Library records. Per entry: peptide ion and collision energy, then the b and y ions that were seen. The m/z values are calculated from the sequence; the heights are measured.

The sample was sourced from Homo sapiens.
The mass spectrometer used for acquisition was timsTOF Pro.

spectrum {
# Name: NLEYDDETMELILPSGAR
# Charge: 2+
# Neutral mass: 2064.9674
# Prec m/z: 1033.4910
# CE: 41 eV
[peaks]
- (487.262 93) y5+
- (520.240 39) b4+
- (600.346 100) y6+
- (713.430 42) y7+
- (750.294 31) b6+
- (826.515 45) y8+
- (879.337 46) b7+
- (955.557 55) y9+
- (980.384 51) b8+
- (1111.425 20) b9+
- (1187.645 31) y11+
- (1316.688 25) y12+
- (1431.715 38) y13+
- (1466.635 21) b12+
}

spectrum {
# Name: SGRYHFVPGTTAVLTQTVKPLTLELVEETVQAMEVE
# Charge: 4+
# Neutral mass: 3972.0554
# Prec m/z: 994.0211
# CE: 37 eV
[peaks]
- (376.171 69) y3+
- (578.249 69) y5+
- (748.353 81) b6+
- (805.376 100) y7+
- (847.421 56) b7+
- (906.424 37) y8+
- (908.971 62) b17++
- (944.474 80) b8+
- (958.505 68) b18++
- (1079.072 52) y19++
- (1127.621 87) b21++
- (1164.509 34) y10+
- (1263.577 45) y11+
}

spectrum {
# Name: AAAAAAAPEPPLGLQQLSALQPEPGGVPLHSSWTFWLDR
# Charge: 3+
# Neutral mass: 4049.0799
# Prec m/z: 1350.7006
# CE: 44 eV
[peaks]
- (356.193 84) b5+
- (427.230 78) b6+
- (498.267 78) b7+
- (724.359 32) y11++
- (724.362 70) b9+
- (1041.016 65) y18++
- (1201.658 100) b14+
}

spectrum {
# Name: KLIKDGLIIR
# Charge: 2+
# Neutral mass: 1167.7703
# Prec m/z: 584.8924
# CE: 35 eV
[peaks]
- (355.270 59) b3+
- (401.287 32) y3+
- (571.393 100) y5+
- (686.420 38) y6+
- (814.515 70) y7+
- (927.599 48) y8+
- (994.666 26) b9+
- (1040.683 39) y9+
}

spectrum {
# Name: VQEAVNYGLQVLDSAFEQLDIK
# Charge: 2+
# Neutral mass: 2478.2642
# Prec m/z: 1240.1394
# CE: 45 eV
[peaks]
- (375.224 100) y3+
- (428.214 42) b4+
- (488.308 52) y4+
- (527.282 16) b5+
- (641.325 53) b6+
- (745.409 74) y6+
- (804.389 52) b7+
- (861.410 7) b8+
- (963.515 63) y8+
- (974.494 38) b9+
- (1050.547 60) y9+
- (1102.553 35) b10+
- (1165.573 7) y10+
- (1201.621 38) b11+
- (1278.658 39) y11+
- (1314.705 31) b12+
}

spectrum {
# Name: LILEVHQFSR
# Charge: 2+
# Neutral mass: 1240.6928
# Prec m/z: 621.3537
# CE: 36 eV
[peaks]
- (227.175 38) b2+
- (340.259 37) b3+
- (409.219 59) y3+
- (469.302 92) b4+
- (537.278 47) y4+
- (674.337 100) y5+
- (705.429 44) b6+
- (773.405 93) y6+
- (833.488 62) b7+
- (902.448 87) y7+
- (1015.532 50) y8+
- (1067.588 8) b9+
- (1128.616 8) y9+
}

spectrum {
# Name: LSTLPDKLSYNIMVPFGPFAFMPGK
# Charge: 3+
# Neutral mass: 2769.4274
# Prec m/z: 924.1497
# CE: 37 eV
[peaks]
- (301.187 12) y3+
- (302.171 23) b3+
- (415.255 31) b4+
- (432.228 25) y4+
- (447.731 51) y8++
- (559.808 42) b10++
- (579.296 58) y5+
- (598.302 53) y11++
- (616.830 61) b11++
- (647.836 27) y12++
- (650.333 23) y6+
- (673.372 100) b12++
- (738.892 47) b13++
- (769.899 36) y14++
- (788.426 39) b14++
- (894.454 27) y8+
- (951.476 26) y9+
- (955.546 47) b9+
- (987.524 17) b18++
- (1098.544 14) y10+
- (1118.609 22) b10+
- (1195.597 40) y11+
- (1425.706 9) y13+
- (1575.845 17) b14+
}